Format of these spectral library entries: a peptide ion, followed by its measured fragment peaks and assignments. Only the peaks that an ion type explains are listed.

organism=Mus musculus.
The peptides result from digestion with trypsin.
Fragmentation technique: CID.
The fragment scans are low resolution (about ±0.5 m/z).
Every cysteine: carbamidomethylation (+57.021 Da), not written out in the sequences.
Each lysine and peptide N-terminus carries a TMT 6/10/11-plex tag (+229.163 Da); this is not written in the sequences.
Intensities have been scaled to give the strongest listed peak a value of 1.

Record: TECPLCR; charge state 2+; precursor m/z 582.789
175.23 0.090 (y1+); 331.17 0.124 (b1+);
460.26 0.545 (b2+); 528.25 0.377 (y4-NH3+);
545.25 0.208 (y4+); 573.95 1.000 (precursor-H2O++);
602.32 0.304 (b3-H2O+); 620.19 0.573 (b3+);
705.25 0.563 (y5+); 706.22 0.096 (y5+ iso1);
830.48 0.778 (b5+); 834.46 0.251 (y6+);
990.40 0.395 (b6+)
Match confidence: 99%